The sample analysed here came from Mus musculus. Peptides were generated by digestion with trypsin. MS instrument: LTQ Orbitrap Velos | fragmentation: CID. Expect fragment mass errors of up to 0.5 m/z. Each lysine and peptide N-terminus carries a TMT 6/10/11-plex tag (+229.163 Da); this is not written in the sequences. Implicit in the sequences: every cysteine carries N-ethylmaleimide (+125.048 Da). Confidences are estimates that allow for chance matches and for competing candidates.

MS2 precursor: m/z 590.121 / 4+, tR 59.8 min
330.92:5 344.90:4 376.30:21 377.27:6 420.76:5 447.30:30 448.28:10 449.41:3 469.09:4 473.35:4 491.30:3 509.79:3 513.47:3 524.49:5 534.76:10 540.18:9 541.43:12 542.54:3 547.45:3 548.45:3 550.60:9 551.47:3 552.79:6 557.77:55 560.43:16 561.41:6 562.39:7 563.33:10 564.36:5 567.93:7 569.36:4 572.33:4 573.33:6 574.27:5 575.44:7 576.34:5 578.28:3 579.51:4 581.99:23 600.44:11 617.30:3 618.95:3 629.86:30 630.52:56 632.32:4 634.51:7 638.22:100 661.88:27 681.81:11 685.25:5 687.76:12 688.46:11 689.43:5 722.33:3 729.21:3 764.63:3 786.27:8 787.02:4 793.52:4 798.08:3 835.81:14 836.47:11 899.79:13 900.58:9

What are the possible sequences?
YGIPIGAKPTNVQLAK (prob. 0.99)

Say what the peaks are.
y1 = 376.30, y1+i = 377.27, y2 = 447.30, y2+i = 448.28, y8-H2O^2 = 541.43, y8^2 = 550.60, y3 = 560.43, y3+i = 561.41, b3 = 563.33, b8^2 = 629.86, y4 = 688.46, y4+i = 689.43, y10^2 = 764.63, b11^2 = 786.27, b12^2 = 835.81, b13^2 = 899.79

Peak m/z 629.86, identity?
m/z 629.86 is assigned as b8^2, that is, the first 8 residues (YGIPIGAK), charge 2+.

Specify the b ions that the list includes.
b3, b8, b11, b12 and b13.

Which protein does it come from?
von Willebrand factor A domain-containing protein 8 (Vwa8, Q8CC88), residues 1022 to 1037.

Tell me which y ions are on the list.
y1, y2, y3, y4, y8 and y10.